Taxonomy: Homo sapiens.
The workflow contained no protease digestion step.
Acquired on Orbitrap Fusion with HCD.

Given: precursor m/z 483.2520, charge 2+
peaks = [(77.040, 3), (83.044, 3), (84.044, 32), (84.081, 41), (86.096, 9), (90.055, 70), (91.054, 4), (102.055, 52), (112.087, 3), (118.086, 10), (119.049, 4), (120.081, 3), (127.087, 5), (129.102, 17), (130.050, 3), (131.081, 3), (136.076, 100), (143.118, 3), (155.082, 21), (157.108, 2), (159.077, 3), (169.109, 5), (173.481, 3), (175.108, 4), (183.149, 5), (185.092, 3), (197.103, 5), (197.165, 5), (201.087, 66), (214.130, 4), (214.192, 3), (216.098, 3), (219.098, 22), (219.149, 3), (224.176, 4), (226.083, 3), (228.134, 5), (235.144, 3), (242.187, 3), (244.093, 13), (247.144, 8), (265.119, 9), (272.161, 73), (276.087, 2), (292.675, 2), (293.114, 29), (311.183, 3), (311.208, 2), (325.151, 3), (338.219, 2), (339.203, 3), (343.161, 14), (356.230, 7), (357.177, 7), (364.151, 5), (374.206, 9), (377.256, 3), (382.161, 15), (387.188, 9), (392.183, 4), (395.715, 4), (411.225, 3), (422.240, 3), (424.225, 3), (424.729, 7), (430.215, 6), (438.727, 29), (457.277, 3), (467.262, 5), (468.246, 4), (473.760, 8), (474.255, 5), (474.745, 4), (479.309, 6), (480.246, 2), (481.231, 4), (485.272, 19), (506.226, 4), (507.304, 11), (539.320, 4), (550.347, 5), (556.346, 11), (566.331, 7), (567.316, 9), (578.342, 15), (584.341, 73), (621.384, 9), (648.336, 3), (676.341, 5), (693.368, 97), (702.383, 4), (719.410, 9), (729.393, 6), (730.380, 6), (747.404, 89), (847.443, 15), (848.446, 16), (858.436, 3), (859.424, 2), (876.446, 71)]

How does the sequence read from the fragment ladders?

For the precursor at m/z 483.2520 in charge state 2+, the neutral mass is 964.489 Da.

For the y series, read from the C-terminus and start from water plus a proton (19.018):
y1 90.055: +71.037 = A
y2 219.098: +129.043 = E
y3 382.161: +163.063 = Y
y4 481.231: +99.070 = V
Between the last y ion and the whole peptide (MH+): 484.27 = a gap, not read here

From a start of one proton (1.007), the b ions read from the N-terminal end:
b2 242.187: +241.180 = a gap (could be K + L/I, in either order)
b3 356.230: +114.043 = N
b4 485.272: +129.042 = E
b5 584.341: +99.069 = V
b6 747.404: +163.063 = Y
b7 876.446: +129.042 = E
From the last b ion to the whole peptide (MH+, less water): 71.04 = A

Combined: [gap 241.180]NEVYEA. These steps give only the mass of each gap.

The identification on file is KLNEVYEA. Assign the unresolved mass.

- KL: calculated 241.179, observed 241.180
Its calculated mass is 964.487 Da, and the precursor gives 964.489.

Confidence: firm
Fragment annotation: 84.044 = immonium E-H2O; 84.081 = immonium K-NH3; 86.096 = immonium L/I; 90.055 = y1; 102.055 = immonium E; 136.076 = immonium Y; 201.087 = y2-H2O; 214.192 = a2; 216.098 = int(NE-CO); 219.098 = y2; 224.176 = b2-H2O; 226.083 = int(NE-H2O); 228.134 = int(LN); 242.187 = b2; 244.093 = int(NE); 265.119 = int(YE-CO); 292.675 = b5 2+; 293.114 = int(YE); 325.151 = int(NEV-H2O); 338.219 = b3-H2O; 339.203 = b3-NH3; 343.161 = int(NEV); 356.230 = b3; 357.177 = int(LNE); 364.151 = y3-H2O; 374.206 = b6 2+; 382.161 = y3; 392.183 = int(EVY); 430.215 = b7-NH3 2+; 438.727 = b7 2+; 457.277 = a4; 467.262 = b4-H2O; 468.246 = b4-NH3; 481.231 = y4; 485.272 = b4; 506.226 = int(NEVY); 556.346 = a5; 566.331 = b5-H2O; 567.316 = b5-NH3; 584.341 = b5; 719.410 = a6; 729.393 = b6-H2O; 730.380 = b6-NH3; 747.404 = b6; 858.436 = b7-H2O; 859.424 = b7-NH3; 876.446 = b7